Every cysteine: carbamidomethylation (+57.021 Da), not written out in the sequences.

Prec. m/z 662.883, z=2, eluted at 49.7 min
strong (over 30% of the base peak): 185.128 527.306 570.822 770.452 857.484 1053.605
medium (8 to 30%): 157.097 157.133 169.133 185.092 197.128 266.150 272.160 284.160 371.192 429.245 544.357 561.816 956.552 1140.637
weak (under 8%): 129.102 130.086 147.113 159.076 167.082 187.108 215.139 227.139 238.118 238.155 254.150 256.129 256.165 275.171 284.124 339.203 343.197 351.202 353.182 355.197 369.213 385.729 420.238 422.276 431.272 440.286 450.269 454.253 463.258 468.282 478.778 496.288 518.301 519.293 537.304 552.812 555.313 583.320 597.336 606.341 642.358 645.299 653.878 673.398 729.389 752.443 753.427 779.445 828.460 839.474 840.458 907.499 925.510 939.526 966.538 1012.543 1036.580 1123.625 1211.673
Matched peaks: y1 at 147.11, y2 at 275.17, y3 at 431.27, y4 at 544.36, y5 at 673.40, y6 at 770.45, y6(2+) at 385.73, y7 at 857.48, y7(2+) at 429.25, y8 at 956.55, y8(2+) at 478.78, y9 at 1053.61, y9(2+) at 527.31, y10 at 1140.64, y10(2+) at 570.82, y11 at 1211.67, y11(2+) at 606.34, b2 at 185.13, b3 at 272.16, b4 at 369.21, b5 at 468.28, b6 at 555.31, y1-H2O at 129.10, y1-NH3 at 130.09, y6-H2O at 752.44, y6-NH3 at 753.43, y7-H2O at 839.47, y7-NH3 at 840.46, y7-H2O(2+) at 420.24, y8-NH3 at 939.53, y9-NH3 at 1036.58, y9-H2O(2+) at 518.30, y10-H2O(2+) at 561.82, y11-H2O(2+) at 597.34, b3-H2O at 254.15, b4-H2O at 351.20, b5-H2O at 450.27, b6-H2O at 537.30, a2 at 157.13, a5 at 440.29, p-H2O(2+) at 653.88, int(SP-CO) at 157.10, int(AS) at 159.08, int(SP-H2O) at 167.08, int(PV-CO) at 169.13, int(SP) at 185.09, int(VS) at 187.11, int(PV) at 197.13, int(ASP-H2O) at 238.12, int(ASP) at 256.13, int(SPV-H2O) at 266.15, int(SPV) at 284.16, int(ASPV) at 355.20, int(SPVS) at 371.19, int(PELR) at 496.29
Ranked matches:
* LASPVSPELRQK	0.99
Modifications: none | Molecular formula: C58H101N17O18 | Calculated monoisotopic mass: 1323.7510 Da | Explained intensity: 93% | Bond coverage: 11 of 11 | Observed mass: 1323.751 Da | Specificity: one end was not made by the enzyme

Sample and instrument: Proteins were subjected to digestion with trypsin. Instrument: Orbitrap Exploris 480; fragmentation: HCD.